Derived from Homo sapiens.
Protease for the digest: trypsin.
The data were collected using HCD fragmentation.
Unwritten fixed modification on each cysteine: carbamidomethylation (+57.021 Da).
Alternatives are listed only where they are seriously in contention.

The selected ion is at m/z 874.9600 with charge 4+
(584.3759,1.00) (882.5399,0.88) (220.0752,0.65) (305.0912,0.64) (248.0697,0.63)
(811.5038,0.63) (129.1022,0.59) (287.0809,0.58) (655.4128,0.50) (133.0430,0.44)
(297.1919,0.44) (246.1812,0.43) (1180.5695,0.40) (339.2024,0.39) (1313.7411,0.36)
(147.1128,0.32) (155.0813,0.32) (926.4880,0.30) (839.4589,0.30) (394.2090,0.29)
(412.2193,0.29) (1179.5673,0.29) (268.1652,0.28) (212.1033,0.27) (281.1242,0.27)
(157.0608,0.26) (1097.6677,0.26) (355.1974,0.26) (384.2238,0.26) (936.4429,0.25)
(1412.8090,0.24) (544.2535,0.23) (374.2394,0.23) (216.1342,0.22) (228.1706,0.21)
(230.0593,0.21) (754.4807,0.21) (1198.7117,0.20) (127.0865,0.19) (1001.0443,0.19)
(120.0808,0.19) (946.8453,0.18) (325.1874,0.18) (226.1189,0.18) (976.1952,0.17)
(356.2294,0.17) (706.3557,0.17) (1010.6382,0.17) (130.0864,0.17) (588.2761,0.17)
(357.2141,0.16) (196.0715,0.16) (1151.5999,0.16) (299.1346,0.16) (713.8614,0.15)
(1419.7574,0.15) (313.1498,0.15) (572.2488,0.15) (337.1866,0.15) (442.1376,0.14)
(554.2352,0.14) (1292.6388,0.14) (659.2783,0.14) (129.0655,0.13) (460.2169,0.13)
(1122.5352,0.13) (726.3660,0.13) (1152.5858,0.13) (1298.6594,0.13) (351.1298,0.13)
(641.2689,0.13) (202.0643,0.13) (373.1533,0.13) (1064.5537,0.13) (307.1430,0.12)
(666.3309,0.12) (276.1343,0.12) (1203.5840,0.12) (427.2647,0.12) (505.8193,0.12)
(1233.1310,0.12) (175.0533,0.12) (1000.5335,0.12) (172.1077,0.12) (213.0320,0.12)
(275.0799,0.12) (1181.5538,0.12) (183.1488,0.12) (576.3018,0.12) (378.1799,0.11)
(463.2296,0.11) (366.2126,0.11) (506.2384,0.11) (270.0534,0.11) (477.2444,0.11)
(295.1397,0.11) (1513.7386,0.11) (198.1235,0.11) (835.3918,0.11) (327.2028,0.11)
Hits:
1. CSGPGLSPGMVRANLPQSFQVDTSKAGVAPLQVK 99%
PTMs: only the fixed ones | Monoisotopic mass: 3495.7966 Da | Mass error: +4.1 ppm
Interpreted peaks: imm F 120.0808; GP-CO internal 127.0865; AG internal 129.0655; y1-H2O 129.1022; y1-NH3 130.0864; a1 133.0430; y1 147.1128; GP internal 155.0813; PQ-CO internal 198.1235; GPG internal 212.1033; SK internal 216.1342; a2 220.0752; PQ internal 226.1189; y2-H2O 228.1706; b2-H2O 230.0593; y2 246.1812; b2 248.0697; PGL internal 268.1652; FQ internal 276.1343; b3-H2O 287.0809; PQS-H2O internal 295.1397; SGPG internal 299.1346; b3 305.0912; PQS internal 313.1498; NLP internal 325.1874; LPQ internal 339.2024; PGLS internal 355.1974; y3-H2O 356.2294; y3-NH3 357.2141; SPGM internal 373.1533; y3 374.2394; PQSF internal 460.2169; y10++ 505.8193; a6 544.2535; b6-H2O 554.2352; b6 572.2488; y5 584.3759; PQSFQ internal 588.2761; b7-H2O 641.2689; y6 655.4128; b7 659.2783; y7 754.4807; y8 811.5038; y9 882.5399; y27+++ 946.8453; y19++ 1000.5335; y10 1010.6382; y11 1097.6677; b12-H2O 1181.5538; y12 1198.7117; y13 1313.7411; y14 1412.8090; y27++ 1419.7574